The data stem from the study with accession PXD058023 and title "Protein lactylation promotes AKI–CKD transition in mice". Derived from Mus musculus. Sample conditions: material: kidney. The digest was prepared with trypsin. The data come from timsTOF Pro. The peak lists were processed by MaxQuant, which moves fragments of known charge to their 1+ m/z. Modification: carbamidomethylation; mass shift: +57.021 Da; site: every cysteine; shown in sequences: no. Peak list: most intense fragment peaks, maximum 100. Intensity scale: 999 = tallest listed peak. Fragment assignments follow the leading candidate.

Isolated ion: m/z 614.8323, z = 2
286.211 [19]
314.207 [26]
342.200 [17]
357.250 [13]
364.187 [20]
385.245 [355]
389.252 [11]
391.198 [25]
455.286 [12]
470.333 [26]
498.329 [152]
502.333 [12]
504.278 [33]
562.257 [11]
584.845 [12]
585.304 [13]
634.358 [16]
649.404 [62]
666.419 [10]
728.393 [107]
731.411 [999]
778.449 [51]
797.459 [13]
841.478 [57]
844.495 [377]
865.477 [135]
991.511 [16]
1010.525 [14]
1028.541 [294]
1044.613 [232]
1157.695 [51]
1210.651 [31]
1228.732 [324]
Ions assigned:
- y(2), 389.252
- y(3), 502.333
- y(4), 649.404
- y(5), 778.449
- y(6), 865.477
- y(7), 1028.541
- b(3), 364.187
- y(7)-H2O, 1010.525
- b(5)-H2O, 562.257
Suggested sequence: SIYSEFLK[+86.0368]R, 90%
Calculated mass: 1227.6499 Da
Bond coverage: 6 of 8
From protein: 2-aminomuconic semialdehyde dehydrogenase (Aldh8a1, Q8BH00)
Position in protein: 298-306